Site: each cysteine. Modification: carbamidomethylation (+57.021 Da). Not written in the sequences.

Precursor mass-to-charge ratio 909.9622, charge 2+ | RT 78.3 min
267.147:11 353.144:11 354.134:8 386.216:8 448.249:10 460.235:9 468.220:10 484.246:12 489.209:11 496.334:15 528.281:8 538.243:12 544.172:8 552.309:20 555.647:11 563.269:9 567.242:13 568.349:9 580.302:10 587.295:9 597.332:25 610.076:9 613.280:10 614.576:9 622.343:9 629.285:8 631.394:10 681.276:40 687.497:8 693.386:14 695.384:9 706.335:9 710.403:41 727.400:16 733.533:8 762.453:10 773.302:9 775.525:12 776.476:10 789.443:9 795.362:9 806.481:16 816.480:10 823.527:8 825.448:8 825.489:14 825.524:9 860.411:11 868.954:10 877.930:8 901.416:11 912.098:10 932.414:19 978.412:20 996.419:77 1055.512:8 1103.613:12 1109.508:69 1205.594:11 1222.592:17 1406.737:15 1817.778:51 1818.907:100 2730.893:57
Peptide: NGLQALLISDLSNM(ox)EGK
ID confidence: good
PTMs: oxidation on M14
Molecular formula: C76H131N21O28S
Theoretical neutral mass: 1817.9193 Da
Error: -5.2 ppm
Share of listed intensity explained: 45%
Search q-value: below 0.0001
Protein match: Nardilysin (NRDC, A0A3Q1LY70)
Taxon: Bos taurus
Precursor neutral mass: 1817.910 Da
Fragment matches:
267.147 11 b3-H2O
353.144 11 unassigned
354.134 8 unassigned
386.216 8 unassigned
448.249 10 unassigned
460.235 9 unassigned
468.220 10 unassigned
484.246 12 b5
489.209 11 unassigned
496.334 15 unassigned
528.281 8 unassigned
538.243 12 unassigned
544.172 8 unassigned
552.309 20 unassigned
555.647 11 unassigned
563.269 9 unassigned
567.242 13 unassigned
568.349 9 unassigned
580.302 10 b6-NH3
587.295 9 unassigned
597.332 25 b6
610.076 9 unassigned
613.280 10 unassigned
614.576 9 unassigned
622.343 9 unassigned
629.285 8 unassigned
631.394 10 unassigned
681.276 40 y6
687.497 8 unassigned
693.386 14 b7-NH3
695.384 9 unassigned
706.335 9 unassigned
710.403 41 b7
727.400 16 unassigned
733.533 8 unassigned
762.453 10 unassigned
773.302 9 unassigned
775.525 12 unassigned
776.476 10 unassigned
789.443 9 unassigned
795.362 9 unassigned
806.481 16 b8-NH3
816.480 10 unassigned
823.527 8 unassigned
825.448 8 unassigned
825.489 14 unassigned
825.524 9 unassigned
860.411 11 unassigned
868.954 10 unassigned
877.930 8 unassigned
901.416 11 unassigned
912.098 10 unassigned
932.414 19 unassigned
978.412 20 y9-H2O
996.419 77 y9
1055.512 8 unassigned
1103.613 12 unassigned
1109.508 69 y10
1205.594 11 y11-NH3
1222.592 17 y11
1406.737 15 y13
1817.778 51 unassigned
1818.907 100 parent
2730.893 57 unassigned

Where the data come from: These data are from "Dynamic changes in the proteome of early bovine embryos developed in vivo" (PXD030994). Organism(s): Bos taurus. Recorded for this sample: strain: Holstein (donor dams); material: pooled embryos; setting: developed in vivo; time: blastocyst. Proteolysis: trypsin. Tandem mass spectra were obtained on timsTOF Pro.